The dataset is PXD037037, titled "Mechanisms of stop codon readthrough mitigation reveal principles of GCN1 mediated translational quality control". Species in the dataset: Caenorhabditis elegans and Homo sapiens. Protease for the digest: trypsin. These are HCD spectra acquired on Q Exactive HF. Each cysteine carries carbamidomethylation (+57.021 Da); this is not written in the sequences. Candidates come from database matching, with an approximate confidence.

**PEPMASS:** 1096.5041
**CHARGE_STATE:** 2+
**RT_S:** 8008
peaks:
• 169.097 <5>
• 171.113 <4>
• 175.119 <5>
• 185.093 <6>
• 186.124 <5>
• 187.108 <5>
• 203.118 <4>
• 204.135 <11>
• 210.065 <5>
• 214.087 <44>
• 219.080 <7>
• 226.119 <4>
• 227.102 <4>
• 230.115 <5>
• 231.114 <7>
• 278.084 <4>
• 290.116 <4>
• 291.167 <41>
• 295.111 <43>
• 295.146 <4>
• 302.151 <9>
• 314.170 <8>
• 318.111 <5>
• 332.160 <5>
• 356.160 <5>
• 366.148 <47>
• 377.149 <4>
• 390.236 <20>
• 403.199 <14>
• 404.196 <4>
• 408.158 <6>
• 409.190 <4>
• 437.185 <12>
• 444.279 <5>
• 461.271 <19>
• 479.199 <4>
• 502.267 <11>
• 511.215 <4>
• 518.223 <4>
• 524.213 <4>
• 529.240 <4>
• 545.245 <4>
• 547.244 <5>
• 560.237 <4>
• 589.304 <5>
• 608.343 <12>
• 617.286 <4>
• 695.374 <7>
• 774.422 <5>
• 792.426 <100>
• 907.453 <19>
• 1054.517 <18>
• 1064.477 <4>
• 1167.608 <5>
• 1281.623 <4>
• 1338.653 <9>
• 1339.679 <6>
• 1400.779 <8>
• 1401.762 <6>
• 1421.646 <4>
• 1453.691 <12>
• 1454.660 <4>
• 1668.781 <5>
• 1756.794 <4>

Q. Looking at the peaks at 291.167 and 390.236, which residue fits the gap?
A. Gap: 99.069 | Match: valine (V) | Residue mass: 99.068

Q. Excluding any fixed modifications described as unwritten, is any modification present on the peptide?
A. Yep: oxidation on M2.

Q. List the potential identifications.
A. {"FM(ox)AASSQDGNLFDPSFAVSGK": "99%"}

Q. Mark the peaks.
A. {"171.113": "int(AV)", "185.093": "int(PS)", "186.124": "y2-H2O", "187.108": "y2-NH3", "204.135": "y2", "219.080": "int(M(ox)A)", "230.115": "int(AAS)", "231.114": "b2-CH4SO", "290.116": "int(M(ox)AA)", "291.167": "y3", "295.111": "b2", "302.151": "b3-CH4SO", "332.160": "int(PSF)", "366.148": "b3", "377.149": "int(M(ox)AAS)", "390.236": "y4", "403.199": "int(PSFA)", "409.190": "a4", "437.185": "b4", "461.271": "y5", "502.267": "int(PSFAV)", "524.213": "b5", "608.343": "y6", "695.374": "y7", "774.422": "y8-H2O", "792.426": "y8", "907.453": "y9", "1054.517": "y10", "1167.608": "y11", "1338.653": "y13", "1453.691": "y14", "1668.781": "y16"}

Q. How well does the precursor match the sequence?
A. The expected m/z is 1096.5019, making the error +2.0 ppm.

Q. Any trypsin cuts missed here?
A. No missed cleavages.

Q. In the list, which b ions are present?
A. b2, b3, b4 and b5.

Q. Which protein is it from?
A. Uncharacterized helicase C28H8.3 (C28H8.3, Q09475, Caenorhabditis elegans), residues 1569 to 1589.